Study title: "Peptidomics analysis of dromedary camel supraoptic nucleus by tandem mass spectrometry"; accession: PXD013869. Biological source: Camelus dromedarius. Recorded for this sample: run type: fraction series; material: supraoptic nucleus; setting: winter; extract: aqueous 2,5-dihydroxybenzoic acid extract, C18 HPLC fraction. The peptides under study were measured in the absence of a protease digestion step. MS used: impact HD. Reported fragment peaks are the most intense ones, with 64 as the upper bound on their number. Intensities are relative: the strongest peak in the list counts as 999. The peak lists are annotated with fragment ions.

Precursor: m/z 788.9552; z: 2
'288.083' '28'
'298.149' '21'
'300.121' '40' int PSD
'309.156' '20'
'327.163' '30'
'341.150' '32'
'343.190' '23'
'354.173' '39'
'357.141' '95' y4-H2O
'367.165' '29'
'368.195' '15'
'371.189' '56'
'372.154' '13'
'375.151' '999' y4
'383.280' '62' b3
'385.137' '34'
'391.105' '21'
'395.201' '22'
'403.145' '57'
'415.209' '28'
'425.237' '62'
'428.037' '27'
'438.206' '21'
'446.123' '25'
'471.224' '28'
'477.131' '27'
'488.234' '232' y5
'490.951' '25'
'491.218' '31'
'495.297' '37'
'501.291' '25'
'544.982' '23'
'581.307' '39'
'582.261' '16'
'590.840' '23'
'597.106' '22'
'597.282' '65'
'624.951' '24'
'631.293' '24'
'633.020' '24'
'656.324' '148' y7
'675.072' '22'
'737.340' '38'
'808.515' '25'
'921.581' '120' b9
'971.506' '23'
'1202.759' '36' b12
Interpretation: RLLPALASVPALPSDG
Confidence in the match: 90%
Elemental formula: C71H121N19O21 | Error: -1.6 ppm | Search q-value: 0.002 | Species: Camelus dromedarius | Order taken from the database: R1-L3, P4-V9, P10-A11, P13-G16